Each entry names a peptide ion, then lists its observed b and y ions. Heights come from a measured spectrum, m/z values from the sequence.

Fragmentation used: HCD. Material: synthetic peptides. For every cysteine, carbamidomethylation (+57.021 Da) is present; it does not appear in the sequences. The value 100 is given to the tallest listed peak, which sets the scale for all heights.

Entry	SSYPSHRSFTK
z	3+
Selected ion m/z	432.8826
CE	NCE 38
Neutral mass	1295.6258
#mz	relative abundance	Ion
147.113	37	y1
175.071	26	b2
248.160	26	y2
388.214	26	y6²⁺
431.730	44	y7²⁺
480.257	81	y8²⁺
482.261	11	y4
561.788	4	y9²⁺
638.362	22	y5
775.421	41	y6
862.453	100	y7
959.506	44	y8

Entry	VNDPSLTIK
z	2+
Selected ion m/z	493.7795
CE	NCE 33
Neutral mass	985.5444
#mz	relative abundance	Ion
147.113	53	y1
214.119	22	b2
260.197	20	y2
329.146	13	b3
329.710	9	y6²⁺
361.245	17	y3
474.329	8	y4
561.361	14	y5
658.413	100	y6
773.440	35	y7
887.483	27	y8

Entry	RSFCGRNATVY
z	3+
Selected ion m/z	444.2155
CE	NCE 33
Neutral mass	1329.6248
#mz	relative abundance	Ion
182.081	100	y1
244.140	1	b2
281.150	4	y2
382.685	6	b6²⁺
391.209	5	b3
439.706	16	b7²⁺
475.225	14	b8²⁺
525.749	89	b9²⁺
567.277	3	y5
575.283	28	b10²⁺
608.261	1	b5
1050.490	4	b9

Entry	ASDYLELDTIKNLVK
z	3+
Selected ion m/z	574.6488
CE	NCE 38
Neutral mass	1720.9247
#mz	relative abundance	Ion
147.113	97	y1
159.076	100	b2
246.181	52	y2
274.103	75	b3
357.747	3	y6²⁺
359.265	15	y3
408.271	16	y7²⁺
437.167	6	b4
465.785	19	y8²⁺
473.308	55	y4
522.327	39	y9²⁺
586.848	36	y10²⁺
601.403	57	y5
643.390	30	y11²⁺
714.487	19	y6
724.922	7	y12²⁺
782.435	4	y13²⁺
815.535	34	y7
825.951	1	y14²⁺
930.562	64	y8
1043.646	54	y9
1172.688	43	y10
1285.773	12	y11

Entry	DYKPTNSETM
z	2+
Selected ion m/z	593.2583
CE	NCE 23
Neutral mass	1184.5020
#mz	relative abundance	Ion
150.058	42	y1
251.106	100	y2
279.098	10	b2
380.149	2	y3
403.688	3	b7²⁺
407.193	9	b3
454.213	4	y8²⁺
467.181	3	y4
468.209	11	b8²⁺
518.733	29	b9²⁺
535.745	1	y9²⁺
581.224	2	y5
605.293	4	b5
719.336	10	b6
779.324	25	y7
806.368	7	b7
907.419	17	y8
935.411	55	b8
1036.458	25	b9

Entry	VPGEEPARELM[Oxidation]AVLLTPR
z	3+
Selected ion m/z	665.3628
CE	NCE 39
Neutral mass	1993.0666
#mz	relative abundance	Ion
175.119	34	y1
197.128	25	b2
254.150	9	b3
272.172	50	y2
373.219	31	y3
383.193	9	b4
486.303	59	y4
512.235	3	b5
599.388	100	y5
648.816	6	b12²⁺
657.882	6	y11²⁺
693.400	6	y12²⁺
698.456	38	y6
741.927	94	y13²⁺
769.493	47	y7
806.448	31	y14²⁺
861.958	6	b16²⁺
870.969	19	y15²⁺
899.480	91	y16²⁺
948.006	9	y17²⁺
1158.655	3	y10

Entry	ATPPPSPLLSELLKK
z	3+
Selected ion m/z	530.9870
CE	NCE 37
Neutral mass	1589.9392
#mz	relative abundance	Ion
147.113	18	y1
173.092	38	b2
251.192	2	y4²⁺
275.208	36	y2
359.229	15	y6²⁺
388.292	18	y3
415.771	6	y7²⁺
501.376	24	y4
520.839	29	y9²⁺
564.355	8	y10²⁺
612.882	23	y11²⁺
630.419	15	y5
661.408	100	y12²⁺
709.935	14	y13²⁺
717.451	63	y6
830.535	29	y7
943.619	5	y8
1040.671	13	y9
1127.703	6	y10
1224.756	18	y11
1321.809	3	y12

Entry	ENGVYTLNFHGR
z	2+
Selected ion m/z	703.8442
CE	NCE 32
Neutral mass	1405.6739
#mz	relative abundance	Ion
175.119	5	y1
232.140	17	y2
244.093	8	b2
301.114	32	b3
369.199	15	y3
400.183	6	b4
422.725	3	y7²⁺
504.257	10	y8²⁺
516.268	14	y4
553.791	2	y9²⁺
582.301	4	y10²⁺
630.311	31	y5
639.323	2	y11²⁺
743.395	30	y6
844.442	57	y7
1007.506	100	y8
1106.574	7	y9
1163.596	16	y10

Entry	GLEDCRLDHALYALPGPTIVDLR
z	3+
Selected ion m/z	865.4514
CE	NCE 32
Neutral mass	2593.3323
#mz	relative abundance	Ion
171.113	2	b2
175.119	4	y1
288.203	32	y2
403.230	1	y3
407.245	5	y7²⁺
484.282	10	y9²⁺
502.298	2	y4
540.824	2	y10²⁺
548.746	25	b9²⁺
584.264	64	b10²⁺
615.382	2	y5
640.806	50	b11²⁺
716.430	1	y6
722.338	43	b12²⁺
757.856	44	b13²⁺
813.483	6	y7
870.504	12	y8
959.425	8	b8
967.557	100	y9
1010.571	2	y18²⁺
1080.641	7	y10
1096.484	2	b9
1151.678	7	y11
1167.521	2	b10
1280.605	1	b11
1314.742	5	y12
1427.826	2	y13
1514.706	2	b13
1627.790	5	b14

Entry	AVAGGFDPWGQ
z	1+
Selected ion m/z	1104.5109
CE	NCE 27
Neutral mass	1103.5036
#mz	relative abundance	Ion
299.171	2	b4
356.193	2	b5
390.177	6	y3
487.230	100	y4
503.261	3	b6
602.257	20	y5
618.288	18	b7
715.341	3	b8
749.325	2	y6
806.347	2	y7
863.368	11	y8
901.420	15	b9
934.405	14	y9
958.442	12	b10

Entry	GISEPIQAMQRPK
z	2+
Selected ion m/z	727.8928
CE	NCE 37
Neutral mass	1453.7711
#mz	relative abundance	Ion
147.113	4	y1
171.113	29	b2
244.166	10	y2
258.145	22	b3
387.187	2	b4
400.267	9	y3
429.734	5	y7²⁺
484.240	2	b5
486.276	4	y8²⁺
528.325	9	y4
534.803	26	y9²⁺
642.840	1	y11²⁺
659.366	20	y5
730.403	46	y6
858.461	57	y7
971.545	20	y8
1068.598	100	y9
1197.641	5	y10
1284.673	14	y11

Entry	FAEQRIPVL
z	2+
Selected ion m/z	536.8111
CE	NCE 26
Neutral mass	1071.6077
#mz	relative abundance	Ion
132.102	14	y1
219.113	41	b2
231.170	2	y2
316.661	3	b5²⁺
328.223	59	y3
348.155	8	b3
373.203	27	b6²⁺
421.730	79	b7²⁺
427.758	7	y7²⁺
441.307	6	y4
463.277	4	y8²⁺
471.264	51	b8²⁺
476.214	2	b4
597.408	13	y5
632.315	19	b5
725.467	30	y6
745.399	100	b6
854.509	78	y7
925.547	29	y8
941.520	30	b8

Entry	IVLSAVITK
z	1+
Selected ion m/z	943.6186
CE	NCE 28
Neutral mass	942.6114
#mz	relative abundance	Ion
147.113	3	y1
213.160	13	b2
248.160	10	y2
326.244	11	b3
361.245	34	y3
413.276	7	b4
460.313	25	y4
484.313	66	b5
531.350	13	y5
583.381	100	b6
618.382	23	y6
696.465	22	b7
731.466	17	y7
797.513	10	b8
830.535	2	y8